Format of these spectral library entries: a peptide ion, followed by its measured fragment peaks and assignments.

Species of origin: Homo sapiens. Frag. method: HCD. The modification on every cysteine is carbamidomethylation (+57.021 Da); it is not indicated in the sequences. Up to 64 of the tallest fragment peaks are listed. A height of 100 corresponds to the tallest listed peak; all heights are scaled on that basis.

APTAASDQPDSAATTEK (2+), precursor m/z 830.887
  109.029 : 5%
  112.051 : 100%
  114.055 : 4%
  116.071 : 6%
  127.039 : 12%
  129.102 : 14% = y1-H2O
  136.062 : 80%
  141.055 : 6%
  141.102 : 30% = a2
  145.049 : 4%
  145.098 : 4% = int TA-CO
  147.113 : 13% = y1
  152.057 : 43%
  167.055 : 4%
  169.097 : 32% = b2
  171.113 : 6% = int PT-CO
  173.092 : 7% = int TA
  181.097 : 13% = int PT-H2O
  192.068 : 13%
  199.108 : 13% = int PT
  208.109 : 4%
  213.087 : 3% = int PD
  226.082 : 6%
  226.119 : 12% = int QP
  234.078 : 3%
  234.123 : 4%
  239.094 : 5%
  244.164 : 4%
  248.078 : 3%
  252.134 : 32% = b3-H2O
  258.145 : 6% = y2-H2O
  260.114 : 4%
  270.145 : 46% = b3
  276.155 : 5% = y2
  288.040 : 4%
  299.063 : 4%
  306.049 : 7%
  312.047 : 7%
  313.188 : 15% = a4
  323.169 : 11% = b4-H2O
  330.060 : 21%
  336.110 : 6%
  341.182 : 38% = b4
  348.069 : 13%
  377.201 : 12% = y3
  384.225 : 6% = a5
  394.209 : 6% = b5-H2O
  412.218 : 13% = b5
  478.250 : 7% = y4
  524.848 : 3%
  549.286 : 14% = y5
  614.277 : 5% = b7
  707.357 : 13% = y7
  724.313 : 3%
  742.334 : 6% = b8
  822.374 : 6% = y8
  861.918 : 4%
  919.437 : 54% = y9
  989.743 : 4%
  1030.470 : 16% = y10-NH3
  1249.561 : 16% = y12
  1320.593 : 6% = y13
  1360.597 : 4%
  1391.608 : 5%
Estimated confidence: confident, 99%

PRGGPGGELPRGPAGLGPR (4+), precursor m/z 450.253
  101.072 : 4%
  102.056 : 9% = imm. E
  120.081 : 15%
  129.103 : 7%
  136.076 : 8%
  143.118 : 4%
  159.113 : 4%
  175.119 : 11% = y1
  184.606 : 4% = b4++
  219.135 : 7%
  232.141 : 4%
  254.162 : 7% = b2
  255.146 : 4% = y2-NH3
  261.643 : 4% = b6++
  272.172 : 4% = y2
  290.154 : 4% = b7++
  296.190 : 5%
  312.167 : 5% = y3-NH3
  328.133 : 4%
  329.194 : 24% = y3
  340.210 : 5% = a4
  345.225 : 8%
  354.675 : 9% = b8++
  368.205 : 25% = b4
  384.188 : 4%
  401.215 : 4%
  425.226 : 7%
  431.753 : 4%
  431.920 : 4%
  438.757 : 6%
  442.278 : 4% = y4
  474.268 : 11%
  479.273 : 3% = int PRGPA
  480.773 : 9% = y10-NH3++
  482.248 : 4%
  489.286 : 100% = y10++
  499.300 : 10% = y5
  513.304 : 5%
  522.279 : 12% = b6
  536.294 : 5% = int PRGPAG
  544.797 : 4%
  545.829 : 32% = y11++
  548.284 : 4%
  552.309 : 4%
  565.310 : 7%
  566.306 : 8% = b12++
  570.337 : 5% = y6
  575.316 : 25%
  579.301 : 19% = b7
  610.352 : 9% = y12++
  636.353 : 4%
  638.861 : 10% = y13++
  639.362 : 12% = y13++ 13C
  658.367 : 4% = y14-H2O++
  664.864 : 5%
  665.365 : 5%
  667.370 : 28% = y14++
  674.384 : 12%
  676.342 : 7%
  678.861 : 19% = b15++
  680.348 : 11% = a8
  708.344 : 41% = b8
  724.411 : 10% = y8
  960.540 : 4% = y10-NH3
Estimated confidence: confident, 99%